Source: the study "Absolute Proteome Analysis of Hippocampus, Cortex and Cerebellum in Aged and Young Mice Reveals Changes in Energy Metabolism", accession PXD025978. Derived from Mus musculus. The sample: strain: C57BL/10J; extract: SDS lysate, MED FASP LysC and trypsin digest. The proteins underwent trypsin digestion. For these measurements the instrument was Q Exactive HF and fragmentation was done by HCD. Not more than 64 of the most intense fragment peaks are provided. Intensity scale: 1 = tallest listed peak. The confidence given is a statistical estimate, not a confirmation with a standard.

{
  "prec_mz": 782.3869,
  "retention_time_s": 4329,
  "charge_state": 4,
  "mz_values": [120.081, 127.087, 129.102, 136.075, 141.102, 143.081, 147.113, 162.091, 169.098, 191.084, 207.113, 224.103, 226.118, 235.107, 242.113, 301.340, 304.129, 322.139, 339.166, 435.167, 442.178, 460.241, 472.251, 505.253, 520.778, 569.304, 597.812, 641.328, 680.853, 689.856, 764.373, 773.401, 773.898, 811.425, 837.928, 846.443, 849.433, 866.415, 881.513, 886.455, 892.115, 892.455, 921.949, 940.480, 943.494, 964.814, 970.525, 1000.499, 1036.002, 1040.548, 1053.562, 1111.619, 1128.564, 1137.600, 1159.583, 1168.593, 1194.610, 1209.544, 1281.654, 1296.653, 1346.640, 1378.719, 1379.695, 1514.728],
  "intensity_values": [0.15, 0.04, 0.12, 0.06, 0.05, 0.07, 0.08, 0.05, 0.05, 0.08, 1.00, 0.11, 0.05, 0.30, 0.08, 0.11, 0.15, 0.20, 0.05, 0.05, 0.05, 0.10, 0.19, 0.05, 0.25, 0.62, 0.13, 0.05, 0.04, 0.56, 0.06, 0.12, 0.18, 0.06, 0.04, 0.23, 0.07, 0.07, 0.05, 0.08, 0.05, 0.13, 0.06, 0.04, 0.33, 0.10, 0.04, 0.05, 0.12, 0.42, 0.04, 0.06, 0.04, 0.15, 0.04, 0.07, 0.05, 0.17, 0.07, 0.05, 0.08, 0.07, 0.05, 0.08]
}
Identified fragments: 147.113 [y1 +K], 846.443 [y9], 943.494 [y10 +P], 472.251 [y10^2], 1040.548 [y11 +P], 520.778 [y11^2], 1137.600 [y12 +P], 569.304 [y12^2], 1194.610 [y13 +G], 597.812 [y13^2], 1281.654 [y14 +S], 641.328 [y14^2], 1378.719 [y15 +P], 689.856 [y15^2], 460.241 [y15^3], 773.898 [y17^2 +PA], 837.928 [y19^2 +GA], 1159.583 [y25^2], 773.401 [y25^3], 849.433 [y27^3 +DL], 892.115 [y28^3 +Q], 964.814 [y30^3 +SM], 235.107 [b2 +SF], 322.139 [b3 +S], 129.102 [y1-H2O], 680.853 [y15-H2O^2], 304.129 [b3-H2O], 435.167 [b4-H2O], 207.113 [a2], 141.102 [int. AP-CO], 169.098 [int. AP], 224.103 [int. PSG-H2O], 226.118 [int. GAP], 242.113 [int. PSG], 339.166 [int. PSGP], 120.081 [imm(F)], 892.455 [y28^3 13C]
Best hit: SFSMQDLTTIRGDGAPAPSGPPPPGTGRSSGK - 90%
Modified residues: none
Matched intensity: 78%
Organism: Mus musculus
Measured neutral mass: 3125.518 Da
Stretches of unproven order: S1-F2, D6-L7, T8-D13, G14-A15, P16-A17, P24-G31